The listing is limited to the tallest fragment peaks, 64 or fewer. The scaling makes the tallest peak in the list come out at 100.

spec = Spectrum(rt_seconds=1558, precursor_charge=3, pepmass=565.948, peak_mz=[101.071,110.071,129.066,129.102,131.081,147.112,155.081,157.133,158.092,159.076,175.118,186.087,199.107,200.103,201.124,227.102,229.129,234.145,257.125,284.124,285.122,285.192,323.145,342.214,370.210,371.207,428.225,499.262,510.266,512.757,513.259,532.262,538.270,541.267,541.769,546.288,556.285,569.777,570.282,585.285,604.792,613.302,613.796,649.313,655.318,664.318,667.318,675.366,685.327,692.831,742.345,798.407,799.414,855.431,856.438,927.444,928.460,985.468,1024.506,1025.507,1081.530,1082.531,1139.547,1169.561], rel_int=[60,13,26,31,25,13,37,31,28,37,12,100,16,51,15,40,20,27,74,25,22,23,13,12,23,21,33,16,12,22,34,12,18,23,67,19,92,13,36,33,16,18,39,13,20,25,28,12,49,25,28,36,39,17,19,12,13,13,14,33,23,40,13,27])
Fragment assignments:
mz,ion
147.112,y1
234.145,y2
371.207,y3
428.225,y4
499.262,y5
556.285,y6
685.327,y7
798.407,y8
927.444,y9
1024.506,y10
512.757,y10++
1081.530,y11
541.267,y11++
129.066,b1
186.087,b2
257.125,b3
370.210,b4
129.102,y1-H2O
538.270,y6-H2O
667.318,y7-H2O
532.262,y11-H2O++
510.266,b6-H2O
101.071,a1
158.092,a2
229.129,a3
342.214,a4
131.081,int. SA-CO
155.081,int. GP
159.076,int. SA
199.107,int. PE-CO
201.124,int. IS
227.102,int. PE
284.124,int. GPE
323.145,int. GAGH
110.071,H immonium
Likeliest peptide: (cam)-AGAISASGPELEGAGHSK (fairly high, 90%)
Chemical formula: C70H114N22O27; Organism: Mus musculus; Order not fixed by the main ion series: S5-S7

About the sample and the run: Species: Mus musculus. Conditions of this sample: material: keratinocytes; genotype: Cre-inducible TurboID-MAP3K1 transgenic. Protease: trypsin. For these measurements the instrument was Orbitrap Eclipse and fragmentation was done by HCD.